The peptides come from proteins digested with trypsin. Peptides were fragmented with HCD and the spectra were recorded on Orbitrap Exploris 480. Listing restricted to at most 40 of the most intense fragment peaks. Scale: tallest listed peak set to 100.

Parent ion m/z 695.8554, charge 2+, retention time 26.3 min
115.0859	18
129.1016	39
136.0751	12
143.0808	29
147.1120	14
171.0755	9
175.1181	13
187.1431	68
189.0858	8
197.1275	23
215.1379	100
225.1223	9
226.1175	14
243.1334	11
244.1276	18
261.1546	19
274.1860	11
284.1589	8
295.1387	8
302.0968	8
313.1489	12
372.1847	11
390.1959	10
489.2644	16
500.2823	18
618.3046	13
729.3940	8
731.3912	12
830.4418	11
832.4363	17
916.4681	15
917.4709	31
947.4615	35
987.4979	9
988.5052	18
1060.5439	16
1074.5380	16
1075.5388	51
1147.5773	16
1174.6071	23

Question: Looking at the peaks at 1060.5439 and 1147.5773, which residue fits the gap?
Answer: The distance between the peaks is 87.0334, which fits the residue mass of serine (S), 87.0320.

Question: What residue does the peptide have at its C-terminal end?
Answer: Lysine (K).

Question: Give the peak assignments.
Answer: y1 +K (147.1120), y2 +N (261.1546), y3 +E (390.1959), y4 +V (489.2644), y5 +E (618.3046), y6 +L (731.3912), y7 +T (832.4363), y8 +D (947.4615), y9 +L (1060.5439), y10 +S (1147.5773), b2 +AA (143.0808), b3 +T (244.1276), y1-H2O (129.1016), y3-H2O (372.1847), b3-H2O (226.1175), b4-H2O (313.1489), a2 (115.0859)

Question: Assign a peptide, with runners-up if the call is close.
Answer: AATSLDTLEVENK, probability 0.99

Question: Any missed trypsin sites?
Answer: Zero missed sites.

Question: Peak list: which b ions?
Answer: b2 and b3.